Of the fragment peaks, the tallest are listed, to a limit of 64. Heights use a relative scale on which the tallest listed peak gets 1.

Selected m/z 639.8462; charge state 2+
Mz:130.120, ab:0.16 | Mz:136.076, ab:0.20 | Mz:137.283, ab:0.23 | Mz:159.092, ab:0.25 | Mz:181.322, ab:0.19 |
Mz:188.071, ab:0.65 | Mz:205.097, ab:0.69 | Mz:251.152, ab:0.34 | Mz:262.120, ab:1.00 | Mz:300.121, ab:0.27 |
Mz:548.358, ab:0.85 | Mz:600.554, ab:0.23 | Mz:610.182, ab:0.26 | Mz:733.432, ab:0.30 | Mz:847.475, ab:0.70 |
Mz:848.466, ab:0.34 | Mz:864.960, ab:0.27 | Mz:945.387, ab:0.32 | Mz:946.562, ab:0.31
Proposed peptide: HLLLAPSDVAGW
Confidence: high, 90%
Next best: none
Mods: none
Chemical formula: C60H91N15O16
Error: +0.8 ppm
Share of listed intensity explained: 54%
Cleavages seen: 5 of 11
Neutral mass: 1277.678 Da
Residues the ladder does not order: H1-L2, L3-A5, P6-D8, V9-A10
Peak annotations: Imm-W 159.092 | y1 205.097 | b2 251.152 | y2 262.120 | PSD internal 300.121 | b5 548.358 | b8 847.475

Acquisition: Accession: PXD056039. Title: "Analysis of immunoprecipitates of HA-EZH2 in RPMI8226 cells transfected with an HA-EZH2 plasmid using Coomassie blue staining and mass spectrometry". The sample comes from Homo sapiens. Recorded for this sample: strain: RPMI8226; material: myeloma cell line immunoprecipitate; genotype: transfected with HA-EZH2 plasmid; treatment: anti-HA immunoprecipitation (bait HA-EZH2); extract: anti-HA immunoprecipitate, SDS-PAGE gel band, trypsin digest. Enzymatic digestion was performed using trypsin. Spectra from LTQ Orbitrap, fragmentation method HCD.